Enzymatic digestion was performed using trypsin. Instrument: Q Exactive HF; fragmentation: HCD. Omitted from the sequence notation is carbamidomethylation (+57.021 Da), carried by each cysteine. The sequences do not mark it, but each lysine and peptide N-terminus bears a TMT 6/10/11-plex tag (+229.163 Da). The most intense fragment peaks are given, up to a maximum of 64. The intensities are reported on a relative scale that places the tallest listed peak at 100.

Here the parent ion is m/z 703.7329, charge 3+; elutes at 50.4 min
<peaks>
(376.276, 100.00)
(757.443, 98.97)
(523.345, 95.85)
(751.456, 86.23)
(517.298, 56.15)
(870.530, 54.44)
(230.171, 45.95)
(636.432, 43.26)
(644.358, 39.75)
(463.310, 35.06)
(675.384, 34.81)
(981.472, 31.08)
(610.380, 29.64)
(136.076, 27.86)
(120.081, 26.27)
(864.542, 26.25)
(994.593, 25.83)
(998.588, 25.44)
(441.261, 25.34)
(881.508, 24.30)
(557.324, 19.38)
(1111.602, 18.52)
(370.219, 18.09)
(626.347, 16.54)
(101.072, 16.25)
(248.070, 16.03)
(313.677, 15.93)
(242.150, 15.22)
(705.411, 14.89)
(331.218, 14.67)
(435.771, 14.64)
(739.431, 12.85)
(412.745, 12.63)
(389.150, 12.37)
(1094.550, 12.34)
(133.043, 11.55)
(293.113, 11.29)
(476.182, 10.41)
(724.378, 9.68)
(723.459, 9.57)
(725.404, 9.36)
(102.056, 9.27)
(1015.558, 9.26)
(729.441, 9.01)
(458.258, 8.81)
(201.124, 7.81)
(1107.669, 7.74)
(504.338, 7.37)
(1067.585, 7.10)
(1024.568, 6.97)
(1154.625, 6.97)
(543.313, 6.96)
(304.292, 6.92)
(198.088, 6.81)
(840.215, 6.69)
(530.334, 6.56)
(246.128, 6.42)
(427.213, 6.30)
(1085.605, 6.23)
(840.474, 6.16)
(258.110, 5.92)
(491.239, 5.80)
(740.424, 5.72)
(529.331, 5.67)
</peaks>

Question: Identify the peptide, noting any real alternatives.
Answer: NNVSLLQSCIDLFK [99%]

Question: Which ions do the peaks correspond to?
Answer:
ion	m/z
y1	376.276
b5	757.443
y2	523.345
y4	751.456
b6	870.530
cleaved tag	230.171
y3	636.432
b4	644.358
imm. F	120.081
y5	864.542
b7	998.588
b3	557.324
y7	1111.602
b4-H2O	626.347
imm. Q	101.072
internal SC	248.070
internal LQ	242.150
b5-H2O	739.431
internal CID	389.150
imm. C(cam)	133.043
internal SCID	476.182
b2	458.258
internal SL	201.124
y6	1024.568
b8	1085.605
b5-NH3	740.424
a3	529.331